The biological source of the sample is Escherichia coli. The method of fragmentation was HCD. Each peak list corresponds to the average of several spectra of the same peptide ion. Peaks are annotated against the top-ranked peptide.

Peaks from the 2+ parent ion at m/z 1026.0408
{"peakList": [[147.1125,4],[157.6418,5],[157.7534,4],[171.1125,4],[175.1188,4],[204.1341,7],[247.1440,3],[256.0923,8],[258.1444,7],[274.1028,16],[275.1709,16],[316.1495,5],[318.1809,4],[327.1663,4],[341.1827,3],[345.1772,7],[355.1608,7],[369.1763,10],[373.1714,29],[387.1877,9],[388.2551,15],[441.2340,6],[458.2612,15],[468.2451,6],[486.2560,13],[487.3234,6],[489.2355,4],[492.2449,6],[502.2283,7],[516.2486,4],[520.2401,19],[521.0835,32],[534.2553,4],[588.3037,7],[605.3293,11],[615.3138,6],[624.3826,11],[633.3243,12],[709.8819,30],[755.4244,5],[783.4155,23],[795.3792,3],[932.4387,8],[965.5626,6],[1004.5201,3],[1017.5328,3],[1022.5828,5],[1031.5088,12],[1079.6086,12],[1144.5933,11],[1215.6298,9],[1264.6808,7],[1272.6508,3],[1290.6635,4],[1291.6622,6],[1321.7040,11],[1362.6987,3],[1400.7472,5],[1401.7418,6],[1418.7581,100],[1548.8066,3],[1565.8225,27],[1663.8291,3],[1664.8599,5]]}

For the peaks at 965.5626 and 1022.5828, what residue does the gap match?
The distance between the peaks is 57.0202, which fits the residue mass of glycine (G), 57.0215.

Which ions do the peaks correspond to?
y15+	1418.76
y15++	709.88
int N[+0.9840]SAV	373.17
y16+	1565.82
y16++	783.42
int N[+0.9840]SA	274.10
y3+	275.17
a5+	458.26
y4+	388.26
b5+	486.26
y11+	1079.61
b6+	633.32
y6+	624.38
y14+	1321.70
a6+	605.33
b4-H2O+	369.18
b4+	387.19
int N[+0.9840]SA-H2O	256.09
y2+	204.13
y13+	1264.68
y3-NH3+	258.14
b6-H2O+	615.31
y5+	487.32
y15-NH3+	1401.74
y9+	965.56
b5-H2O+	468.25
y7+	755.42
b17+ iso1	1664.86
y10+	1022.58
b3+	316.15
int AVF	318.18
y1+	147.11
int AV	171.11
b17+	1663.83
int VF	247.14
y16-NH3+	1548.81
parent-NH3++	1017.53

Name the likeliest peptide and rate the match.
LN[+0.9840]SAVFPGGQGGPLMHVIAGK (secure, 99%)

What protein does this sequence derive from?
Serine hydroxymethyltransferase (glyA, P0A825), residues 252 to 272.

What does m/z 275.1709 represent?
Peak m/z 275.1709 -> y3+: the last 3 residues (AGK), charge 1+.

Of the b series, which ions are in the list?
b3, b4, b5, b6 and b17.